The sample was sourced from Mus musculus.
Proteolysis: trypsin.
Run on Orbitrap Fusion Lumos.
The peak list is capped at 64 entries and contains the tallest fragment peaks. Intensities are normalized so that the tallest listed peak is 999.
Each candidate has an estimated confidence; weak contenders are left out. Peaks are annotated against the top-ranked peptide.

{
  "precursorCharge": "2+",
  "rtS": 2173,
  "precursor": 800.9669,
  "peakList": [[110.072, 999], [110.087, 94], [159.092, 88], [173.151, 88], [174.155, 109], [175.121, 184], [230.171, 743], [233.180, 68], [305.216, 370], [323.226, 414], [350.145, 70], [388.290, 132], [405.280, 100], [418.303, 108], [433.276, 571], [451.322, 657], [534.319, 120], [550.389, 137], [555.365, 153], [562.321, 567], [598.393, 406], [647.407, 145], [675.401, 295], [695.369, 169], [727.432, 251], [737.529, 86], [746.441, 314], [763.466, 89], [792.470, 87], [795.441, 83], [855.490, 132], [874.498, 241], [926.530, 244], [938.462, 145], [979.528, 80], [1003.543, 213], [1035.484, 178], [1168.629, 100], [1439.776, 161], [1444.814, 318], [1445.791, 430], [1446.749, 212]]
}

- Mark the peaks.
  305.216: tag ion, 405.280: a1, 433.276: b1, 451.322: y1, 534.319: a2, 562.321: b2, 598.393: y2, 647.407: a3, 675.401: b3, 727.432: y3, 746.441: b4, 855.490: y4, 874.498: b5, 926.530: y5, 1003.543: b6

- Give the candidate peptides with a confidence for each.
  1. (tmtpro)-QEIAQEFK(tmtpro) - confident